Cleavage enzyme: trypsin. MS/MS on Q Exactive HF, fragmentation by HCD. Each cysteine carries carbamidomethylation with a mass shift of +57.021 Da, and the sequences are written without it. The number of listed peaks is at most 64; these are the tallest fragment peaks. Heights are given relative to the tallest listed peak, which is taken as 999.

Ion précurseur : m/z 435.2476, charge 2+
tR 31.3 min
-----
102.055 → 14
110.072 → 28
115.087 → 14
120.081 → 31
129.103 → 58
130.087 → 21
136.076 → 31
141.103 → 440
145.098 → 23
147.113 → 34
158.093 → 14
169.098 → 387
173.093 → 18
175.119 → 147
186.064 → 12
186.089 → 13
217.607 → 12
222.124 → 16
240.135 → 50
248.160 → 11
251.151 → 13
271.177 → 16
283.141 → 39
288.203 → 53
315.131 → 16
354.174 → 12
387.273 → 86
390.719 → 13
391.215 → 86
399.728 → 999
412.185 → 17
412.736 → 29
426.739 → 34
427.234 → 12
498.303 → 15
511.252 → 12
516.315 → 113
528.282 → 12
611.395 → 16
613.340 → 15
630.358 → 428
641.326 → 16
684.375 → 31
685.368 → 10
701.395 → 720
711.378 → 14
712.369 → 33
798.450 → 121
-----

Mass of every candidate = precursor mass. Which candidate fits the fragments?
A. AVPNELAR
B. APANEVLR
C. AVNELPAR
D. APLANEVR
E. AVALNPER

B, APANEVLR. Tally of matched b and y ions: 4 for A, 11 for B, 3 for C, 5 for D and 3 for E.

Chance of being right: 99%
Assigned peaks: immonium E = 102.055 | a2 = 141.103 | y1-NH3 = 158.093 | b2 = 169.098 | y1 = 175.119 | internal-AN = 186.089 | b3-H2O = 222.124 | b3 = 240.135 | y2-NH3 = 271.177 | internal-PAN = 283.141 | y2 = 288.203 | internal-ANE = 315.131 | b4 = 354.174 | y3 = 387.273 | y7-H2O(2+) = 390.719 | y7-NH3(2+) = 391.215 | y7(2+) = 399.728 | internal-PANE = 412.185 | y4-H2O = 498.303 | internal-PANEV = 511.252 | y4 = 516.315 | y5 = 630.358 | y6-NH3 = 684.375 | y6 = 701.395 | y7 = 798.450